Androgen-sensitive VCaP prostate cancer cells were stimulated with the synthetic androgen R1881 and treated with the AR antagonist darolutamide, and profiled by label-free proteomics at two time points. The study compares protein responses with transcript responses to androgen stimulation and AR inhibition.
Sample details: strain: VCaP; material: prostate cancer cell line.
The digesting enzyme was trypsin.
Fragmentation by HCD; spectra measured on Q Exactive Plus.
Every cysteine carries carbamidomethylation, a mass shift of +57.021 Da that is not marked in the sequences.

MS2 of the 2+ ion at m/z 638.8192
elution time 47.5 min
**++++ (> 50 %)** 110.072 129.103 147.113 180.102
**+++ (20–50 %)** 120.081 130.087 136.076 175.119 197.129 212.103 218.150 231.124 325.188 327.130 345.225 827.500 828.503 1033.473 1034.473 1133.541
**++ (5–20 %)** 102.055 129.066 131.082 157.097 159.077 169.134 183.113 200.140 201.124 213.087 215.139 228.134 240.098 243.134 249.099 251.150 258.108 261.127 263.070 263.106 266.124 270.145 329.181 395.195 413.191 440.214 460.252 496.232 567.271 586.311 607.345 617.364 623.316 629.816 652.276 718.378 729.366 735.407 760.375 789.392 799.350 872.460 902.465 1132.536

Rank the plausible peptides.
EQFHQFLEAK
Estimated probability: 99%

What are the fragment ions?
147.113 → y1
218.150 → y2
607.345 → y5
735.407 → y6
872.460 → y7
258.108 → b2
129.103 → y1-18
130.087 → y1-17
200.140 → y2-18
201.124 → y2-17
329.181 → y3-18
718.378 → y6-17
240.098 → b2-18
799.350 → b6-18
102.055 → a1
629.816 → prec-18(2+)
413.191 → int QFH
110.072 → Imm-H
120.081 → Imm-F

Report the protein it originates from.
tRNA-dihydrouridine(47) synthase [NAD(P)(+)]-like (DUS3L, Q96G46), residues 39 to 48.

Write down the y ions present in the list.
y1, y2, y5, y6 and y7.